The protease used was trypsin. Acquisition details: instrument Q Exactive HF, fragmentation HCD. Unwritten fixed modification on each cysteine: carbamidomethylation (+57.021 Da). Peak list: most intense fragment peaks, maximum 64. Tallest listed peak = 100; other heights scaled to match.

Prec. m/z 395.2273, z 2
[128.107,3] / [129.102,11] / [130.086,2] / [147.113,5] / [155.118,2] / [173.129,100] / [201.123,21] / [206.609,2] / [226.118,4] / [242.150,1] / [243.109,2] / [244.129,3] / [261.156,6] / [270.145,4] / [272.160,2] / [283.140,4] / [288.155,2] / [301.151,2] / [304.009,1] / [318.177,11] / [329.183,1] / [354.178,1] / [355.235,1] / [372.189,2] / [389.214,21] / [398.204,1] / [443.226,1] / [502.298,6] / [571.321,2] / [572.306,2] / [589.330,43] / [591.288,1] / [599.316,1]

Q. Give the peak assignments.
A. 147.113 is y1 | 261.156 is y2 | 318.177 is y3 | 389.214 is y4 | 502.298 is y5 | 589.330 is y6 | 201.123 is b2 | 288.155 is b3 | 129.102 is y1-H2O | 130.086 is y1-NH3 | 244.129 is y2-NH3 | 301.151 is y3-NH3 | 372.189 is y4-NH3 | 571.321 is y6-H2O | 572.306 is y6-NH3 | 270.145 is b3-H2O | 173.129 is a2 | 242.150 is internal LAG | 243.109 is internal AGN | 272.160 is internal SLA | 329.183 is internal SLAG

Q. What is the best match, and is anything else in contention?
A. SLSLAGNK
Posterior probability: 99%

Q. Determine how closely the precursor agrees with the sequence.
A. The expected m/z is 395.2269, making the error +1.0 ppm.

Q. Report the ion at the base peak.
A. m/z: 173.129 | Ion: a2 | Description: the first 2 residues (SL), charge 1+, minus CO

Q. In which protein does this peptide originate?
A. NACHT, LRR and PYD domains-containing protein 5 (NLRP5, P59047), residues 898 to 905.